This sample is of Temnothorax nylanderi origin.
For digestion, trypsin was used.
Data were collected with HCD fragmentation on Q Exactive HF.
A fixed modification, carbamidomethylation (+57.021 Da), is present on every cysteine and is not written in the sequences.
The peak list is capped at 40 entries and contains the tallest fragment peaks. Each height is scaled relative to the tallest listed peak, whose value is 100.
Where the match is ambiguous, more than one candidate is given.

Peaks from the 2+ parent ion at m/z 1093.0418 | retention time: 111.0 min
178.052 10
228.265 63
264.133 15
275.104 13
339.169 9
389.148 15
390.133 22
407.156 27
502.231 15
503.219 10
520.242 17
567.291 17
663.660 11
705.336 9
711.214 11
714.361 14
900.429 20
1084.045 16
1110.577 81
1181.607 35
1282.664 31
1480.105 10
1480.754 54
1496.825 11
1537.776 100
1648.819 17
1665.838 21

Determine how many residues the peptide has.
19 residues.

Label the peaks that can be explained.
567.291 → y5
714.361 → y6
900.429 → y7
1110.577 → y9
1181.607 → y10
1282.664 → y11
1480.754 → y13
1537.776 → y14
1665.838 → y15
407.156 → b3
520.242 → b4
1648.819 → y15-NH3
275.104 → b2-NH3
389.148 → b3-H2O
390.133 → b3-NH3
502.231 → b4-H2O
503.219 → b4-NH3
264.133 → a2
1084.045 → p-H2O 2+

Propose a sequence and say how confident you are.
QYDLQGPTTAPIWFSFASR
ID confidence: high
Competing matches: none close

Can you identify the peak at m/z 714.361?
mz=714.361; ion=y6; description=the last 6 residues (FSFASR), charge 1+

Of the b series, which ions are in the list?
b3 and b4.

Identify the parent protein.
Uncharacterized protein LOC112457890 (LOC112457890, A0A6J1Q6B5, Temnothorax curvispinosus), residues 89 to 107 (other genes whose proteins hold it: 1).